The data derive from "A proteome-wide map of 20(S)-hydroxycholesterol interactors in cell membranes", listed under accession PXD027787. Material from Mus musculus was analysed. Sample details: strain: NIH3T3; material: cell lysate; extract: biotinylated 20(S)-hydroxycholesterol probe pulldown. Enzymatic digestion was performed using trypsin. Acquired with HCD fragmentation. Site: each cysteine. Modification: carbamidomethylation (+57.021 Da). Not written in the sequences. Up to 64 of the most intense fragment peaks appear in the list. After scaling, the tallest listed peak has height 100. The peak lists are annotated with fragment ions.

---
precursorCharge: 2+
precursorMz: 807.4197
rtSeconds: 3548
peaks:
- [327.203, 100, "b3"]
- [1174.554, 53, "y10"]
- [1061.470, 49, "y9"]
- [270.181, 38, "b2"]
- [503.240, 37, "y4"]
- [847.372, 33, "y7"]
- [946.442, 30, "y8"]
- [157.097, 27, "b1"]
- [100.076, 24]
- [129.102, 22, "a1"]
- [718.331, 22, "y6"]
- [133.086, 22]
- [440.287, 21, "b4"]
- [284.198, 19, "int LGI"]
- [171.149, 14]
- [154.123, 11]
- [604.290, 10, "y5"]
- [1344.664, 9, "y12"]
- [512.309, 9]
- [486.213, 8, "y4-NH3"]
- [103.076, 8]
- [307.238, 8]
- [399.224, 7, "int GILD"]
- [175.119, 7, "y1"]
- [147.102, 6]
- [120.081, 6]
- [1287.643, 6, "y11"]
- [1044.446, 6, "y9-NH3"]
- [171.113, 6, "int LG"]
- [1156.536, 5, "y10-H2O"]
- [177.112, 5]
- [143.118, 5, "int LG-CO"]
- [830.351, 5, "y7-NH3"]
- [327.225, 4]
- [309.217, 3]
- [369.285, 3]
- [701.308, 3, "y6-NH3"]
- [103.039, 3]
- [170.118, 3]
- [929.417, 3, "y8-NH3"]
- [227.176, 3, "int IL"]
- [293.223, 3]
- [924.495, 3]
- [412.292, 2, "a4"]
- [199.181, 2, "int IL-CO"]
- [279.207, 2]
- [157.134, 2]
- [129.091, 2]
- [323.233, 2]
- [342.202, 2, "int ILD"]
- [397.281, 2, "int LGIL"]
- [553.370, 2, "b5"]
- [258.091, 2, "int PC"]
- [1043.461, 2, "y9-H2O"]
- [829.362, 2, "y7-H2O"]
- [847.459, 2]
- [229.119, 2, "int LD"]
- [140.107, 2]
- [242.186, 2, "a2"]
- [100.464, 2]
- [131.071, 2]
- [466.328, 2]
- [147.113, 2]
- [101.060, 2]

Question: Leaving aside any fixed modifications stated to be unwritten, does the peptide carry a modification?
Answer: Yes: carbamylation on the N-terminus.

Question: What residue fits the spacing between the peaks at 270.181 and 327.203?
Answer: gap=57.022; residue=glycine (G); residue mass=57.021

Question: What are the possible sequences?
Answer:
- (carb)-LLGILDVENTPCAR (high)

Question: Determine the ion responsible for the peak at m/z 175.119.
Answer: The peak at m/z 175.119 is the ion y1, which here means the last residue (R), charge 1+.

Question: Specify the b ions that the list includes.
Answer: b1, b2, b3, b4 and b5.

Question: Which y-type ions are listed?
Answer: y1, y4, y5, y6, y7, y8, y9, y10, y11 and y12.

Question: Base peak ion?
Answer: The peak at m/z 327.203 is the ion b3, which here means the first 3 residues (LLG), charge 1+.